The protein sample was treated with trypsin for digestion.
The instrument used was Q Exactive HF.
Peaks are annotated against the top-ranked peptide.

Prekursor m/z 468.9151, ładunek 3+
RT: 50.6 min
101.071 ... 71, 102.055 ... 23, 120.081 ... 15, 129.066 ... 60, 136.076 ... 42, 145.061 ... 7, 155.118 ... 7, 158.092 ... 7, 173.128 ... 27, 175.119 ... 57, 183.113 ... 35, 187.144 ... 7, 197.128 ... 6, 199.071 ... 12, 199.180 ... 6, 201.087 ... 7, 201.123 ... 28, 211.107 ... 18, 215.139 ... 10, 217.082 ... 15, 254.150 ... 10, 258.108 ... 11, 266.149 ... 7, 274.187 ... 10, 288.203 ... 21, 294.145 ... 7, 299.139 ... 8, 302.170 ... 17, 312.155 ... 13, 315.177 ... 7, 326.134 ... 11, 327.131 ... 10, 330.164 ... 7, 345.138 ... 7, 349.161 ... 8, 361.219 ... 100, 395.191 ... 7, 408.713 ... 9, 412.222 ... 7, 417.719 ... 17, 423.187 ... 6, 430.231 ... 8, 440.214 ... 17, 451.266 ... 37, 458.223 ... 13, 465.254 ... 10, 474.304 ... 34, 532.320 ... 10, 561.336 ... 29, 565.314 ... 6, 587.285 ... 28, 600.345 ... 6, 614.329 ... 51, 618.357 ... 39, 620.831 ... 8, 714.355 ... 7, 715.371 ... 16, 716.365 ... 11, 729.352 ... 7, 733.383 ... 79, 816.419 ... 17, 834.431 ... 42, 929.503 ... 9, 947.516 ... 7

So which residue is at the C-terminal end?
Arginine [R].

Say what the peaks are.
  175.12 y1 +R
  274.19 y2 +V
  361.22 y3 +S
  474.30 y4 +I
  561.34 y5 +S
  618.36 y6 +G
  733.38 y7 +N(+0.98)
  834.43 y8 +T
  417.72 y8²⁺
  947.52 y9 +L
  129.07 b2 +GA
  258.11 b3 +E
  345.14 b4 +S
  458.22 b5 +L
  158.09 y1-NH3
  600.35 y6-H2O
  715.37 y7-H2O
  816.42 y8-H2O
  408.71 y8-H2O²⁺
  929.50 y9-H2O
  465.25 y9-H2O²⁺
  565.31 y11-H2O²⁺
  327.13 b4-H2O
  440.21 b5-H2O
  101.07 a2
  430.23 a5
  145.06 internal GS
  173.13 internal SL-CO
  183.11 internal SL-H2O
  187.14 internal LT-CO
  197.13 internal LT-H2O
  199.07 internal ES-H2O
  201.09 internal AE
  201.12 internal SL
  215.14 internal LT
  217.08 internal ES
  312.16 internal ESL-H2O
  330.16 internal ESL
  102.06 immonium E

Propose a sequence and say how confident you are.
GAESLLTN(+0.98)GSISVR (confidence 99%)

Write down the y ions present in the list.
y1, y2, y3, y4, y5, y6, y7, y8 and y9.

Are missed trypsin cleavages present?
Missed cleavages: none.